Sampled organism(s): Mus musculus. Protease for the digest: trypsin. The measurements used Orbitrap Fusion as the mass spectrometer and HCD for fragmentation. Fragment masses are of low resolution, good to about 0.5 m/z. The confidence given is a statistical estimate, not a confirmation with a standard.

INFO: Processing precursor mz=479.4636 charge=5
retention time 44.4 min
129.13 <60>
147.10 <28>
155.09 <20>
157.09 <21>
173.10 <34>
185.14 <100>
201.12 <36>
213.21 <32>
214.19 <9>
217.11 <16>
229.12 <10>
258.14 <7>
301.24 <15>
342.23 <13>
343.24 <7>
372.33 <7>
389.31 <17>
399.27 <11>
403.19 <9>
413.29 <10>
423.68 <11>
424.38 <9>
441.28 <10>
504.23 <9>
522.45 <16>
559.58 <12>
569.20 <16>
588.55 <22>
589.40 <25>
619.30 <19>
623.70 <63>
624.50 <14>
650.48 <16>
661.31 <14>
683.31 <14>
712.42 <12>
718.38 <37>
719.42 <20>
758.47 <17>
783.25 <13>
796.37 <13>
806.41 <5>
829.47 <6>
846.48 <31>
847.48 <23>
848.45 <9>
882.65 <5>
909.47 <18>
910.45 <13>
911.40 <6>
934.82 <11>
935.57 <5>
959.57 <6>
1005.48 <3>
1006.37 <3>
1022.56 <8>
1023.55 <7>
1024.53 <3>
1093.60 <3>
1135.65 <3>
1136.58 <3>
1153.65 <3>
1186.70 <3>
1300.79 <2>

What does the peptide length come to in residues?
21 amino acid residues.

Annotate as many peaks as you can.
mz,ion
147.10,y1
389.31,y3
504.23,y4
619.30,y5
718.38,y6
846.48,y7
423.68,y7^2
959.57,y8
1186.70,y10
650.48,y11^2
783.25,y13^2
522.45,y13^3
934.82,y16^2
623.70,y16^3
213.21,b2
342.23,b3
413.29,b4
129.13,y1-H2O
258.14,y2-NH3
372.33,y3-NH3
185.14,a2
559.58,b15^3 or y14-H2O^3
661.31,b12^2 or y17^3
719.42,y6+i

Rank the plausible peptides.
LVEALCAEHQINLIKVDDNKK
Conf.: 99%

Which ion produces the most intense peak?
Peak at m/z 185.14, assigned a2: the first 2 residues (LV), charge 1+, minus CO.

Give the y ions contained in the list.
y1, y3, y4, y5, y6, y7, y8, y10, y11, y13 and y16.

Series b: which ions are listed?
b2, b3 and b4.

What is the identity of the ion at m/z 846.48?
The ion at m/z 846.48 is y7, corresponding to the last 7 residues (KVDDNKK), charge 1+.